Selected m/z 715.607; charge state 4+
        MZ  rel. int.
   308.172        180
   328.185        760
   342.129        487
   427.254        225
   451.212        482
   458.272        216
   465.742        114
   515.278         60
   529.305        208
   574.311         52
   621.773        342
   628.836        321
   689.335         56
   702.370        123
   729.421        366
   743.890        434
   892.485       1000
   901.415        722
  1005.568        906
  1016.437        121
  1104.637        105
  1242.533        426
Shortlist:
* GIHIDGISHVINFTLPEDPDDYVHR, 90%
PTMs: none | Elemental formula: C128H191N35O40 | Monoisotopic mass: 2858.3988 Da | Explained intensity: 51% | Bonds covered: 10 of 24 | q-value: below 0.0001 | From protein: ATP-dependent RNA helicase RhlB (rhlB, Q88NB7) | Protein positions: 320-344 | Precursor neutral mass: 2858.399 Da | Order taken from the database: G1-H3, I4-H9, I11-N12, T14-L15, P16-E17, P19-D20, Y22-R25
Identified fragments: 574.311 y4 | 689.335 y5 | 901.415 y7 | 451.212 y7²⁺ | 1016.437 y8 | 1242.533 y10 | 621.773 y10²⁺ | 308.172 b3 | 465.742 b9²⁺ | 515.278 b10²⁺ | 628.836 b12²⁺ | 702.370 b13²⁺ | 743.890 b14-H2O²⁺ | 342.129 PED internal
Another precursor seems to contribute: VDLVIYSLASPVR (2+, m/z 716.41): 328.185 b3 | 427.254 b4 | 458.272 y4 | 529.305 y5 | 729.421 y7 | 892.485 y8 | 1005.568 y9 | 1104.637 y10

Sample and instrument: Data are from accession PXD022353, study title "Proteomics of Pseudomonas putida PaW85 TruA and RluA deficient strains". The sample derives from Pseudomonas putida KT2440. Sample conditions: strain: PaW85 (KT2440 isogenic); material: whole cells; genotype: truA deletion; medium: M9 glucose + casamino acids; time: mid-log phase. Digestion: trypsin. Acquired on LTQ Orbitrap XL.